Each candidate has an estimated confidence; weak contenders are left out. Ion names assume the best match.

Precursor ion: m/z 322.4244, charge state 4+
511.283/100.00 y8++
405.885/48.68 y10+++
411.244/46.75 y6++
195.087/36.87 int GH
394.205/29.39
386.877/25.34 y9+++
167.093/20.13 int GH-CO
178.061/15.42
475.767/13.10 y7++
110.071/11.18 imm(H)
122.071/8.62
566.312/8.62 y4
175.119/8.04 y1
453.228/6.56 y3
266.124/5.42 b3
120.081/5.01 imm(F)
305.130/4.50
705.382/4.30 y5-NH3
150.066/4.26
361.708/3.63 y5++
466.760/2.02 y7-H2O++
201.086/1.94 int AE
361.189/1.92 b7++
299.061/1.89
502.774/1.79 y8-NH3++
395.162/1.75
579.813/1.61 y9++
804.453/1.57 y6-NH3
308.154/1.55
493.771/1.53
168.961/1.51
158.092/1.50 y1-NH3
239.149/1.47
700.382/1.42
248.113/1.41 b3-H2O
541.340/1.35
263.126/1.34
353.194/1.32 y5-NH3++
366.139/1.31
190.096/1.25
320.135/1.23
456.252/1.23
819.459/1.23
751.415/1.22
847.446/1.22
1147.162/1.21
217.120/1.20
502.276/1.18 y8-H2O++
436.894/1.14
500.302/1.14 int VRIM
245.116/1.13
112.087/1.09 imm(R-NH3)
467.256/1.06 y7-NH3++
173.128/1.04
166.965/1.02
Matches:
#1 AGHAEVRIMFR - 99%
Elemental formula: C56H91N19O14S | Precursor mass error: -2.2 ppm | Explained intensity: 80% | Protein's organism: Homo sapiens

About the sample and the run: Derived from Homo sapiens. Digestion of the proteins employed trypsin. Peptide fragmentation: HCD.